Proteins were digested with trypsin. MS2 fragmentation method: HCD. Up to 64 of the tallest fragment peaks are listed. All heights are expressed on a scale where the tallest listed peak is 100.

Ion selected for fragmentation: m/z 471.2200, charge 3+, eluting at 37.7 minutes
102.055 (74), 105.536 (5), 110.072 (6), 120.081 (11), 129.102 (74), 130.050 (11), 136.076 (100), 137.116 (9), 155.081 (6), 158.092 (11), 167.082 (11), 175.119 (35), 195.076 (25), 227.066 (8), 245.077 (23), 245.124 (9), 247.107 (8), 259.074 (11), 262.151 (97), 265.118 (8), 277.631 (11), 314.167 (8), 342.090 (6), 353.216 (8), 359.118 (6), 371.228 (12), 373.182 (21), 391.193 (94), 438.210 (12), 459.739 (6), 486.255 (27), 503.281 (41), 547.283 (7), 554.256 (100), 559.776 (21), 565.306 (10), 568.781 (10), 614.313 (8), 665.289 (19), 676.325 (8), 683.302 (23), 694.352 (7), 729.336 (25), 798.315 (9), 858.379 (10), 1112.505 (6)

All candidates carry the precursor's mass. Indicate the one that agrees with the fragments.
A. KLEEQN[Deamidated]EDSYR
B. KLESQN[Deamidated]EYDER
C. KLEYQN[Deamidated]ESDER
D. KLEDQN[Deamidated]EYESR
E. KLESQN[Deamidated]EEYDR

D fits best. Matches among the b and y ions: 2 for A, 2 for B, 2 for C, 11 for D and 2 for E.

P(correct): 85%
Could also be: KLEDQNEYESR with an M+1 precursor (confidence 5%)
Labelled peaks under the best match: {"136.076": "immonium Y", "554.256": "y4", "262.151": "y2", "391.193": "y3", "102.055": "immonium E", "175.119": "y1", "486.255": "b4", "729.336": "b6", "245.077": "int. ED", "683.302": "y5", "373.182": "y3-H2O", "665.289": "y5-H2O", "371.228": "b3", "158.092": "y1-NH3", "277.631": "y4^2", "858.379": "b7", "245.124": "y2-NH3", "353.216": "b3-H2O", "614.313": "b5", "227.066": "int. ED-H2O", "359.118": "int. DQN[Deamidated]"}